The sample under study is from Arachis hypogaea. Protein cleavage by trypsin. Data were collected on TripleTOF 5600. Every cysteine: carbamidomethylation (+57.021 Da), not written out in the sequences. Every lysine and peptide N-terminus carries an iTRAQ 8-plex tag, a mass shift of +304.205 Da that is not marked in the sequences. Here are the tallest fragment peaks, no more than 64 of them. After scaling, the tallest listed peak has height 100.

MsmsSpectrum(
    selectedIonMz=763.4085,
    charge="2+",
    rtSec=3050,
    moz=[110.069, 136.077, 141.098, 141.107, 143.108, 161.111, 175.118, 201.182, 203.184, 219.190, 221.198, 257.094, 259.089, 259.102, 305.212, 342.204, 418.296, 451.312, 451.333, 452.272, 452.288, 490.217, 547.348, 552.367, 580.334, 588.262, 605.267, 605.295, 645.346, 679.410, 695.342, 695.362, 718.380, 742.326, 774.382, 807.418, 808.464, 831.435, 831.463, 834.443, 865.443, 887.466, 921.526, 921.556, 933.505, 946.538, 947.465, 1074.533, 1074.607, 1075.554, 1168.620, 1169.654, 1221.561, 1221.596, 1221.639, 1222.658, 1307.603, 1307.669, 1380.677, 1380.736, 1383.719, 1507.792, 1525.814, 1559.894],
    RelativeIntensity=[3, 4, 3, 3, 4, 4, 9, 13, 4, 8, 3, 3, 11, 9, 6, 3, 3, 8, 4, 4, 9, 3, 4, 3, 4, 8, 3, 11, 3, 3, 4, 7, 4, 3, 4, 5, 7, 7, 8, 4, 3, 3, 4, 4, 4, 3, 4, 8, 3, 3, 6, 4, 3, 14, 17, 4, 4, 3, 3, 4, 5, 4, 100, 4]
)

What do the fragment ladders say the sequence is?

Since the precursor at m/z 763.4085 has charge 2+, its neutral mass is 1524.802 Da.

y-ion series, C-terminus onward, starting at 19.018 (water plus a proton):
y1 175.118: +156.100 = R
y? 605.295: +430.177 = an unassigned stretch
y? 718.380: +113.085 = L/I
y? 831.463: +113.083 = L/I
y? 1074.533: +243.070 = tentatively D + Q, or E + N, order unknown
End of the y ladder to MH+: 451.28 = F with the terminal +304.21

b series, read from the N-terminus, beginning at a proton (1.007):
b1 452.288: +451.281 = F with the terminal +304.21
b2 580.334: +128.046 = Q
b3 695.362: +115.028 = D
b4 808.464: +113.102 = L/I

The steps fix FQDLL{430.177}R, where a mass stands for residues that they leave open. Each L may be isoleucine.

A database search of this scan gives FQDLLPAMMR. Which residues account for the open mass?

430.177: PAMM, 430.171 by calculation
Calculated mass 1524.810 Da; observed 1524.802 Da.

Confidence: 0.99
Ions assigned:
y1: 175.12
tag ion: 305.21
b1: 452.29
b2: 580.33
y5-NH3: 588.26
y5: 605.30
b3: 695.36
y6: 718.38
b4: 808.46
y7: 831.46
b5: 921.53
y9: 1074.53
precursor: 1525.81